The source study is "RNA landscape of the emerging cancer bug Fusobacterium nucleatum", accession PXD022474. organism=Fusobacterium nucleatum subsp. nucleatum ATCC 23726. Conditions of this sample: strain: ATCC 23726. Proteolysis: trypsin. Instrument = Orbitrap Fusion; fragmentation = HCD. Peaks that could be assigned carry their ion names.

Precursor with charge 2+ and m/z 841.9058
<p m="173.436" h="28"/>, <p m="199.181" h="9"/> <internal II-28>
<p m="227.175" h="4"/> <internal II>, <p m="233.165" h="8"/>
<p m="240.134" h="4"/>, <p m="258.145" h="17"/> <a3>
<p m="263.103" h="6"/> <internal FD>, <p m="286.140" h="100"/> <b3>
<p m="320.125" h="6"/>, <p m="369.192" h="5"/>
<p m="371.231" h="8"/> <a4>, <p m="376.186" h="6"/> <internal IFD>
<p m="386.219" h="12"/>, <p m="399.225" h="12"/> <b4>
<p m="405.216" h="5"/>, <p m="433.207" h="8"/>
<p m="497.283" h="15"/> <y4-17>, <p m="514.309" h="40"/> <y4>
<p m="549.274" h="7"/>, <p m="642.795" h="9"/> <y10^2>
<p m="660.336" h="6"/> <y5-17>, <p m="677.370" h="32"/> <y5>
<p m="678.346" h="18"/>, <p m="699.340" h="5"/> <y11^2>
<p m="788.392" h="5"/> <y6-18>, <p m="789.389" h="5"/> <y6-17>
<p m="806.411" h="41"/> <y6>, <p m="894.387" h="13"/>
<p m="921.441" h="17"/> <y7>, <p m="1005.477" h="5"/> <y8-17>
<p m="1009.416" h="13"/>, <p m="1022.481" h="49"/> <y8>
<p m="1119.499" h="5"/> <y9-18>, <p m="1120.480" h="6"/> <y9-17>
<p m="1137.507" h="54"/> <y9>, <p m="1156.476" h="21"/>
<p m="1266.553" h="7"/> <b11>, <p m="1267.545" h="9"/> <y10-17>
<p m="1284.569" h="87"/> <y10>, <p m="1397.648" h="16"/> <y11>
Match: GDIIFDTDEYPNRK
Estimated confidence: very strong
Mods: none
Chemical formula: C74H111N19O26
Monoisotopic mass: 1681.7948 Da
Error: +1.4 ppm
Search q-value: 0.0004